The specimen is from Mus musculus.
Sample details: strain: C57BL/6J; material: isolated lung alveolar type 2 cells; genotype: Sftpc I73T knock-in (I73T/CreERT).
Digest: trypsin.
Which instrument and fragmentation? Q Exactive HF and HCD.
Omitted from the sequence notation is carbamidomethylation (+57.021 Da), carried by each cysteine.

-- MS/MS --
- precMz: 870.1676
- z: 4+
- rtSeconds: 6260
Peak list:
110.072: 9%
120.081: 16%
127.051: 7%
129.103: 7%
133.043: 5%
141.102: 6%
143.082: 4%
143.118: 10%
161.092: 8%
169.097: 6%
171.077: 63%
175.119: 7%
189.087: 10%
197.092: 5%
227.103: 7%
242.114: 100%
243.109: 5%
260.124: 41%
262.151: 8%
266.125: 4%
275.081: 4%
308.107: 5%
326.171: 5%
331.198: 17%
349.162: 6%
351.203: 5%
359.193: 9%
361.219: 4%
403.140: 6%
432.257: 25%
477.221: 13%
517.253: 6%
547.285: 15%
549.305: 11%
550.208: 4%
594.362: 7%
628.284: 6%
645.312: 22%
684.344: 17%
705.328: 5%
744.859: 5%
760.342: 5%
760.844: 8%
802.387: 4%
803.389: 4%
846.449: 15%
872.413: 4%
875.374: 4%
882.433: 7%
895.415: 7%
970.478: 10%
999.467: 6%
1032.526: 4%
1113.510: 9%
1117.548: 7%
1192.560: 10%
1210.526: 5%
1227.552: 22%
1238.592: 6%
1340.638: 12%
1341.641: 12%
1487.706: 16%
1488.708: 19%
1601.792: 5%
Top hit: TSAVPAPNHQPEVFCNQIFINNEWHDAVSR, probability 0.90
Modified residues: only the fixed ones | Chemical formula: C153H225N45O47S | Matched intensity: 77% | Backbone bonds with an ion: 14 of 29 | Neutral mass: 3476.641 Da
Peak annotations: 110.072 imm(H); 120.081 imm(F); 133.043 imm(C(cam)); 141.102 int. PA-CO; 161.092 a2; 169.097 int. PA; 171.077 b2-H2O; 175.119 y1; 189.087 b2; 227.103 int. PE; 242.114 b3-H2O; 243.109 int. NQ; 260.124 b3; 262.151 y2; 266.125 int. HQ; 275.081 int. CN; 308.107 int. FC; 326.171 int. PEV; 331.198 a4; 349.162 int. PNH; 359.193 b4; 361.219 y3; 403.140 int. CNQ; 432.257 y4; 477.221 int. PNHQ; 517.253 int. PAPNH; 547.285 y5; 550.208 int. FCNQ; 645.312 int. PAPNHQ; 684.344 y6; 999.467 y8; 1113.510 y9; 1117.548 b20-NH3++; 1210.526 y10-NH3; 1227.552 y10; 1340.638 y11; 1341.641 y11 isotope; 1487.706 y12; 1488.708 y12 isotope